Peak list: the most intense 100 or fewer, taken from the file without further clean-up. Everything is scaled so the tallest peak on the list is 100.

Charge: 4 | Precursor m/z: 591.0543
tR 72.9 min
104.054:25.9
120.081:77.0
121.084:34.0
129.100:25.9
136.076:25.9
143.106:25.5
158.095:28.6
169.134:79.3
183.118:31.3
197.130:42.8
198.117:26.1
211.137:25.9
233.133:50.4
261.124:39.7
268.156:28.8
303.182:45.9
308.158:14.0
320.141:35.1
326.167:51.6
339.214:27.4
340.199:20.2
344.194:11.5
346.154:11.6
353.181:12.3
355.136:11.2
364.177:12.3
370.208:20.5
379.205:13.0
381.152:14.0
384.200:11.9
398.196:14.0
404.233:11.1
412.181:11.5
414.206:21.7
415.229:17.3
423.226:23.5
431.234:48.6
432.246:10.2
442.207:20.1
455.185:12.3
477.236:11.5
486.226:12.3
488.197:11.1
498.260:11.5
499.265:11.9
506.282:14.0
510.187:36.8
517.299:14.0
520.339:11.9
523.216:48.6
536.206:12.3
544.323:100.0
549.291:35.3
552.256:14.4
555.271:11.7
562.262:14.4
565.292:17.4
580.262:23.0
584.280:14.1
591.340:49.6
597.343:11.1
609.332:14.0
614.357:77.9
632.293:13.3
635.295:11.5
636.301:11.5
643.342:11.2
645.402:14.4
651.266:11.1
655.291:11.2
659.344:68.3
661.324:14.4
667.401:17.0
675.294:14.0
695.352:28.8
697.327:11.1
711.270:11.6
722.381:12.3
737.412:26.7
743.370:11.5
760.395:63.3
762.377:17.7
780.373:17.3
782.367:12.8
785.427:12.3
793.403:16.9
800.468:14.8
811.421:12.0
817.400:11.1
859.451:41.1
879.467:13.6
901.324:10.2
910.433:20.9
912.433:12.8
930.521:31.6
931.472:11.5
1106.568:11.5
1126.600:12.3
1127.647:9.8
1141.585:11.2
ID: KAPYFDGMPVEPVAVTDIQGAR
Conf.: good, 90%
Also possible: nothing close
Mods: none | Elemental formula: C106H165N27O32S | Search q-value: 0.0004 | Source protein: Aconitate hydratase A (acn, Q8NQ98) | Order not fixed by the main ion series: K1-E11, P12-A14, G20-R22
Marked peaks:
303.182: y(3)
431.234: y(4)
544.323: y(5)
659.344: y(6)
760.395: y(7)
859.451: y(8)
1126.600: y(11)
158.095: y(1)-NH3
414.206: y(4)-NH3
743.370: y(7)-NH3
506.282: y(10)-H2O^2+
811.421: y(16)-H2O^2+
308.158: internal PVE-H2O
326.167: internal PVE
370.208: internal IQGA
523.216: internal PYFD
104.054: Imm-M
120.081: Imm-F
136.076: Imm-Y

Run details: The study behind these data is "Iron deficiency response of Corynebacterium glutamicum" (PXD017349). The sample is from Corynebacterium glutamicum ATCC 13032. The proteins underwent trypsin digestion. Mass spectrometer used: TripleTOF 6600.